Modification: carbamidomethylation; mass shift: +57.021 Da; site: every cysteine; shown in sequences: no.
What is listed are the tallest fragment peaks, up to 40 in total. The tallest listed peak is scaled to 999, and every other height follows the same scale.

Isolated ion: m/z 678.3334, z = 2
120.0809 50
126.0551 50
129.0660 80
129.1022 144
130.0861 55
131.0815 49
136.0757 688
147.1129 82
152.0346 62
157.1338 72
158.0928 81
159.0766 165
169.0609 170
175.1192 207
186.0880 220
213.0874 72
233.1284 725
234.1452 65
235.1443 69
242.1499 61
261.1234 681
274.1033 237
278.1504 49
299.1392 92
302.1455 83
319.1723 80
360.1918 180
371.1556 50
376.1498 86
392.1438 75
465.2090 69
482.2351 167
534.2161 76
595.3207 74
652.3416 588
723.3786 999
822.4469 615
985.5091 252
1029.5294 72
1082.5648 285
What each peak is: y1 = 175.1192; y3 = 319.1723; y4 = 482.2351; y5 = 595.3207; y6 = 652.3416; y7 = 723.3786; y8 = 822.4469; y9 = 985.5091; y10 = 1082.5648; b2 = 159.0766; b3 = 274.1033; b4 = 371.1556; b5 = 534.2161; y1-NH3 = 158.0928; y3-NH3 = 302.1455; y4-NH3 = 465.2090; a2 = 131.0815; int. AG = 129.0660; int. DP = 213.0874; int. PY-CO = 233.1284; int. AGI = 242.1499; int. PY = 261.1234; int. PYV = 360.1918; int. DPY = 376.1498; immonium Y = 136.0757
Assignment: TGDPYVAGIYSGR (confident)
Formula: C60H90N16O20 | Calculated monoisotopic mass: 1354.6517 Da | Error: +0.4 ppm | Bonds covered: 10 of 12 | Protein: Translation initiation factor IF-2 (infB, Q73NP6) | Protein positions: 579-591 | Species: Treponema denticola

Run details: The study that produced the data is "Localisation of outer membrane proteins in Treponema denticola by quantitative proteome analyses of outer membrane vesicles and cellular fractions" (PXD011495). This sample is of Treponema denticola ATCC 35405 origin. Label-free proteomics of Treponema denticola outer membrane vesicles and cellular fractions to localise outer membrane proteins and lipoproteins. Whole cell samples are compared with other fractions across replicates. Sample details: strain: ATCC 35405. For digestion, trypsin was used. Acquisition instrument: Q Exactive.